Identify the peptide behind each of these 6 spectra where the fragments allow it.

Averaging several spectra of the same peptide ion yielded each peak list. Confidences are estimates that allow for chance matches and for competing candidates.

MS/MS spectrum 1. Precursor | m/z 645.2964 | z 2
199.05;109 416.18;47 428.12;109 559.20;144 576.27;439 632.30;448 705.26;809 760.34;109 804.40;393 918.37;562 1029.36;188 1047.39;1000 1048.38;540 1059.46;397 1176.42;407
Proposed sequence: IEENVEENGEK (prob. 99%)
Ion assignments: y9 (1047.39); y6 (705.26); y8 (918.37); y9+i (1048.38); y5 (576.27); y10 (1176.42); y7 (804.40); y9-H2O (1029.36); y5-NH3 (559.20)

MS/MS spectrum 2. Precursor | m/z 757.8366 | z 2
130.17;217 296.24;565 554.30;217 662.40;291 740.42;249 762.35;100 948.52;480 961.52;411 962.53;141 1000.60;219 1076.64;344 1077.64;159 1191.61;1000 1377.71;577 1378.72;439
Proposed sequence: HWDDAEVFNPER (prob. 99%)
Ion assignments: y10 (1191.61); y11 (1377.71); a2 (296.24); y11+i (1378.72); y8 (961.52); y9 (1076.64); y5 (662.40); b8 (1000.60); b4 (554.30); y9+i (1077.64); y8+i (962.53)

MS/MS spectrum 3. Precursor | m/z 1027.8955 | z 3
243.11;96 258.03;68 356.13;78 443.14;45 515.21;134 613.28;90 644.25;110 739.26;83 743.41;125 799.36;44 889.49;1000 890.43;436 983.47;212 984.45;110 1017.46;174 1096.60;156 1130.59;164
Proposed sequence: ILLESGLGEAIVGGGVEDELLQPQFSIGLK (prob. 60%)
Ion assignments: y8 (889.49); y8+i (890.43); b10 (983.47); y9 (1017.46); y10 (1130.59); b11 (1096.60); b10+i (984.45); y2-NH3 (243.11); b6 (613.28)

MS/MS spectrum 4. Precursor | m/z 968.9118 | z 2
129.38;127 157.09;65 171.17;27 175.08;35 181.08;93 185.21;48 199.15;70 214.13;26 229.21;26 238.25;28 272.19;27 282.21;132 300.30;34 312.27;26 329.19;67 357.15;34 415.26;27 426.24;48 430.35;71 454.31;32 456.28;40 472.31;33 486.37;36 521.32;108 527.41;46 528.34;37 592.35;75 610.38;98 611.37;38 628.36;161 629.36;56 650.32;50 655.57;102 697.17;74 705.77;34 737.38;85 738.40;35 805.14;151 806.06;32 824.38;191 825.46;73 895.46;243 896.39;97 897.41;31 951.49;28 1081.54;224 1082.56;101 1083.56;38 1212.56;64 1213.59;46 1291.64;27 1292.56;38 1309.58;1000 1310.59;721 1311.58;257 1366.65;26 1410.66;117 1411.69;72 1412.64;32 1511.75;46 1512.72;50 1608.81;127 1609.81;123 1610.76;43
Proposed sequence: GVGDPTTPMWASSEGC(+57.02)ER (prob. 99%)
Ion assignments: y11 (1309.58); y11+i (1310.59); y8 (895.46); y9 (1081.54); y7 (824.38); b7 (628.36); y14²⁺ (805.14); a2 (129.38); y14 (1608.81); y14+i (1609.81); y12 (1410.66); y4 (521.32); y11²⁺ (655.57); y9+i (1082.56); b7-H2O (610.38); y8+i (896.39); y6 (737.38); y7+i (825.46); y12+i (1411.69); b4 (329.19); b2 (157.09); y10 (1212.56); b7+i (629.36); y5 (650.32); y13+i (1512.72); b5 (426.24); y13 (1511.75); y10+i (1213.59); b6 (527.41); y11-NH3 (1292.56); y1 (175.08); y6+i (738.40); y11-H2O (1291.64); b3 (214.13)

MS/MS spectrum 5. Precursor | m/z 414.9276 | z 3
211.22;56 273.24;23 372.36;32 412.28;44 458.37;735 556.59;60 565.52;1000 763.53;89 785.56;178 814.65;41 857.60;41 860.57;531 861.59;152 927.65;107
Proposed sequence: ILRPTGFAIVR (prob. 90%)
Ion assignments: y10²⁺ (565.52); y4 (458.37); y8 (860.57); b7 (785.56); y8+i (861.59); y7 (763.53); y10-H2O²⁺ (556.59)

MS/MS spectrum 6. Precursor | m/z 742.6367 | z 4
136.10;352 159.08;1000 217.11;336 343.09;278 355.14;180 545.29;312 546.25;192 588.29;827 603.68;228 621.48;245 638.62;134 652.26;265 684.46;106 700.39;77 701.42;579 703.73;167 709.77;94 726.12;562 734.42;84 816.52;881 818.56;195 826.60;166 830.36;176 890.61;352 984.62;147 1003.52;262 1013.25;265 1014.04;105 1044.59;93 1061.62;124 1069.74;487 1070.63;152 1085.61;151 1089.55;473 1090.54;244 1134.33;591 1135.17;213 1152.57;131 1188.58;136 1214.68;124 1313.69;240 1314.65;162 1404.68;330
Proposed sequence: FPDGLYHLTGLVHISEVSWDLVQDVK (prob. 99%)
Ion assignments: W immonium (159.08); y7 (816.52); y5 (588.29); b20²⁺ (1134.33); y6 (701.42); b13²⁺ (726.12); y19²⁺ (1069.74); y9 (1089.55); b16²⁺ (890.61); Y immonium (136.10); a2 (217.11); y12 (1404.68); y9²⁺ (545.29); y18²⁺ (1013.25); y9+i (1090.54); b12 (1313.69); b7 (830.36); b12+i (1314.65); y10 (1188.58); b11 (1214.68); y6-NH3 (684.46); b9 (1044.59)

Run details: Taxonomy: Zea mays. Fragmentation used: HCD. Expect fragment mass errors of up to 0.5 m/z.